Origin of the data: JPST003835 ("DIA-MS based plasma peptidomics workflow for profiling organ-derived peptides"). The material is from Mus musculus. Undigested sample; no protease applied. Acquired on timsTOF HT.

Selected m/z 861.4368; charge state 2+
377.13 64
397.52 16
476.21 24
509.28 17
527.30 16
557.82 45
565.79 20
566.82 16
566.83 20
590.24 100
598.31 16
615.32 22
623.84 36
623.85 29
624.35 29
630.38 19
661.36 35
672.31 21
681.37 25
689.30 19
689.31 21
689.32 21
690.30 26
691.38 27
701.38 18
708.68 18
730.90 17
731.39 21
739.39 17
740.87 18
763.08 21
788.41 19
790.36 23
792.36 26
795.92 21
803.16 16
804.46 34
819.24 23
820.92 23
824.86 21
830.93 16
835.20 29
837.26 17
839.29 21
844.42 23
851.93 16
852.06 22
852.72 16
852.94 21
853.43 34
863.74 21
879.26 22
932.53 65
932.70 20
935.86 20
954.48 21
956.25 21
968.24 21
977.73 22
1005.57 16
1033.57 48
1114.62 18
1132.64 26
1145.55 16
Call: VTTFKNLQTVNVDEN
Estimated probability: 0.99
Mods: none; Molecular formula: C74H120N20O27; Matched intensity: 42%; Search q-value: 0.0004; Species: Mus musculus; Observed mass: 1720.859 Da
Peak annotations:
377.13 64 y3
397.52 16 unassigned
476.21 24 y4
509.28 17 unassigned
527.30 16 unassigned
557.82 45 b10-H2O++
565.79 20 unassigned
566.82 16 b10++
566.83 20 unassigned
590.24 100 y5
598.31 16 unassigned
615.32 22 b11-NH3++
623.84 36 b11++
623.85 29 unassigned
624.35 29 unassigned
630.38 19 unassigned
661.36 35 unassigned
672.31 21 unassigned
681.37 25 unassigned
689.30 19 unassigned
689.31 21 y6
689.32 21 unassigned
690.30 26 unassigned
691.38 27 b6
701.38 18 unassigned
708.68 18 unassigned
730.90 17 b13++
731.39 21 b13++ M+1
739.39 17 unassigned
740.87 18 unassigned
763.08 21 unassigned
788.41 19 unassigned
790.36 23 y7
792.36 26 unassigned
795.92 21 unassigned
803.16 16 unassigned
804.46 34 b7
819.24 23 unassigned
820.92 23 unassigned
824.86 21 unassigned
830.93 16 unassigned
835.20 29 unassigned
837.26 17 unassigned
839.29 21 unassigned
844.42 23 unassigned
851.93 16 unassigned
852.06 22 unassigned
852.72 16 unassigned
852.94 21 parent-NH3++
853.43 34 unassigned
863.74 21 unassigned
879.26 22 unassigned
932.53 65 b8
932.70 20 unassigned
935.86 20 unassigned
954.48 21 unassigned
956.25 21 unassigned
968.24 21 unassigned
977.73 22 unassigned
1005.57 16 a9
1033.57 48 b9
1114.62 18 b10-H2O
1132.64 26 b10
1145.55 16 y10